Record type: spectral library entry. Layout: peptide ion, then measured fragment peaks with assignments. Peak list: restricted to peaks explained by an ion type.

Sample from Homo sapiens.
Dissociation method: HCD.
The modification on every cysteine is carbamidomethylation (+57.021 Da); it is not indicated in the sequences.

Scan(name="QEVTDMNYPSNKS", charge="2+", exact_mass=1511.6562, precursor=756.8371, mz_array=[101.072, 136.076, 230.114, 240.098, 258.109, 340.152, 357.181, 427.232, 435.219, 441.198, 532.275, 556.228, 695.339, 747.826, 809.373, 940.424, 963.381, 1055.445, 1156.482, 1255.563], intensity_array=[172, 132, 355, 293, 514, 92, 195, 398, 97, 144, 999, 166, 148, 466, 125, 121, 252, 328, 382, 309], assignment=["a1", "Imm-Y", "a2", "b2-H2O", "b2", "b3-NH3", "b3", "int(PSNK)", "y4", "b4-NH3", "y5", "b5-NH3", "y6", "p-H2O++", "y7", "y8", "b8-H2O", "y9", "y10", "y11"])
Certainty: secure

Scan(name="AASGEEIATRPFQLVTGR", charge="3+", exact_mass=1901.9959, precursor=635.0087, mz_array=[115.087, 120.082, 143.082, 159.077, 173.129, 175.120, 187.072, 201.124, 217.135, 245.130, 542.280, 587.843, 623.359, 679.902, 744.424, 744.924, 808.945, 837.455, 880.972], intensity_array=[437, 999, 360, 194, 157, 394, 346, 172, 303, 323, 227, 220, 744, 649, 589, 602, 151, 431, 713], assignment=["a2", "Imm-F", "b2", "int(AS)", "int(VT-CO)", "y1", "int(GE)", "int(VT)", "int(PF-CO)", "int(PF)", "b11++", "y10++", "y11++", "y12++", "y13++", "y13++ iso1", "y14++", "y15++", "y16++"])
Certainty: secure

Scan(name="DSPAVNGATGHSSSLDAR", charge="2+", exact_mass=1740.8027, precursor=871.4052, mz_array=[141.103, 169.098, 175.120, 246.156, 268.166, 282.108, 353.148, 371.155, 382.209, 470.227, 561.302, 636.800, 648.332, 686.339, 735.367, 761.859, 770.379, 813.900, 862.405, 929.440, 1007.462, 1030.489, 1158.561, 1272.594, 1371.664], intensity_array=[45, 292, 49, 938, 100, 112, 65, 666, 74, 243, 77, 284, 76, 231, 294, 79, 999, 290, 437, 425, 90, 455, 474, 708, 101], assignment=["int(PA-CO)", "int(PA)", "y1", "y2", "int(PAV)", "b3-H2O", "b4-H2O", "b4", "int(PAVN)", "b5", "y5", "y13++", "y6", "y14++", "y7", "y16-NH3++", "y16++", "y17++", "p-H2O++", "y9", "b11", "y10", "y12", "y13", "y14"])
Certainty: secure

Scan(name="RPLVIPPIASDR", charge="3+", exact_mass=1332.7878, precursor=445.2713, mz_array=[175.120, 183.150, 211.145, 290.203, 308.197, 329.681, 338.730, 367.246, 377.180, 378.207, 431.189, 438.320, 448.216, 466.315, 551.405, 561.301, 579.400, 581.295, 641.333, 658.354, 755.406], intensity_array=[168, 91, 53, 33, 27, 185, 102, 64, 73, 506, 26, 149, 433, 535, 475, 258, 999, 30, 26, 789, 242], assignment=["y1", "int(PL-CO)", "int(PL)", "b5++", "int(IPP)", "y6++", "b6++", "b3", "y3", "y7++", "y4-NH3", "a4", "y4", "b4", "a5", "y5", "b5", "int(PPIASD)", "y6-NH3", "y6", "y7"])
Certainty: secure